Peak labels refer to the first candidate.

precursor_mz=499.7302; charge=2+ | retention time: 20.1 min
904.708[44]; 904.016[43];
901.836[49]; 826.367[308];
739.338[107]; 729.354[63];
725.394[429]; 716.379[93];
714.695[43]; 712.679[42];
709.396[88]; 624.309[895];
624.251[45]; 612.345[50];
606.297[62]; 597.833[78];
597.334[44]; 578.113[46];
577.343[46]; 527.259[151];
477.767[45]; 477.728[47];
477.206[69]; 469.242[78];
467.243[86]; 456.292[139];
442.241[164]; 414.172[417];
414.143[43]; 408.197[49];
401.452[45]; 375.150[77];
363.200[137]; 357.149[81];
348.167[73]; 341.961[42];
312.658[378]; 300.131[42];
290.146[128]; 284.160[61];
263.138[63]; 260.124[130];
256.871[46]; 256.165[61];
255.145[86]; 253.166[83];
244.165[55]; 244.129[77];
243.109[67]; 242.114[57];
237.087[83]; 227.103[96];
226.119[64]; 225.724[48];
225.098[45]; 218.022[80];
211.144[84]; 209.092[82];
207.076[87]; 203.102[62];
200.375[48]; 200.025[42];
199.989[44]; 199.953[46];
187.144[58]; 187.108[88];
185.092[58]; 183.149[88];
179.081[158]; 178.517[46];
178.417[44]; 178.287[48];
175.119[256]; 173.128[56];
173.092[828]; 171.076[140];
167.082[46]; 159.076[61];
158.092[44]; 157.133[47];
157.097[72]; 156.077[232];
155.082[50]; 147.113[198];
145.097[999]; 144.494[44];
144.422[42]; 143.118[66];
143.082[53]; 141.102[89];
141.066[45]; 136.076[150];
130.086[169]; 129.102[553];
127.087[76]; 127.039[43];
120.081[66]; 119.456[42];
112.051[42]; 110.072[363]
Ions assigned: 110.07: immonium H, 141.07: int(AS-H2O), 145.10: a2, 155.08: b2-H2O, 156.08: y1, 159.08: int(AS), 173.09: b2, 183.15: int(PL-CO), 211.14: int(PL), 225.10: y2-H2O, 242.11: b3-H2O, 243.11: y2, 260.12: b3, 300.13: y3, 312.66: y7(2+), 357.15: y4, 375.15: b4, 414.17: y5, 469.24: int(PLGGGS), 527.26: y6, 606.30: y7-H2O, 624.31: y7, 739.34: y8, 826.37: y9
Best match: TASDPLGGGSH, probability 99%
Mass error: -0.6 ppm
Backbone bonds with an ion: 9 of 10
Source protein: Membrane coat complex Retromer, subunit VPS5/SNX1, Sorting nexins, and related PX domain-containing proteins (A0A0F7SG02)
Protein positions: 623-633
Observed mass: 997.446 Da
Order taken from the database: T1-A2

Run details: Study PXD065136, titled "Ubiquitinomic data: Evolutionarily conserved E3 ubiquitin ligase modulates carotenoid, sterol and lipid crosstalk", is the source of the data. Taxon: Phaffia rhodozyma. Recorded for this sample: strain: CBS 6938; material: cells; time: 12 h culture; extract: K-ε-GG ubiquitin remnant peptide enrichment. Enzymatic digestion was performed using trypsin. Instrument and fragmentation method: Q Exactive HF-X, HCD.